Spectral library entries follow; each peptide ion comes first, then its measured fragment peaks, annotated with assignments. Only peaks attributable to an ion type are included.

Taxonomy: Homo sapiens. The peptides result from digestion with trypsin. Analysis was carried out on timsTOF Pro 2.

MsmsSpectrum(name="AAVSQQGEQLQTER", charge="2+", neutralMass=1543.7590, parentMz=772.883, peak_list={405.2070: (34, "y3"), 533.2640: (19, "y4"), 568.2770: (9, "b6-17"), 585.2970: (19, "b6"), 608.8060: (11, "y10^2"), 643.3090: (5, "y11-18^2"), 646.3450: (15, "y5"), 652.3060: (29, "y11^2"), 692.8400: (6, "y12-18^2"), 737.3600: (9, "y13^2"), 757.3980: (5, "y6-17"), 903.4490: (16, "y7"), 960.4720: (100, "y8"), 984.5090: (11, "a10"), 1012.5010: (14, "b10"), 1070.5060: (5, "y9-18"), 1088.5330: (44, "y9"), 1216.5959: (24, "y10"), 1285.6219: (9, "y11-18"), 1303.6200: (17, "y11"), 1544.7510: (88, "precursor")})
Posterior probability: 99%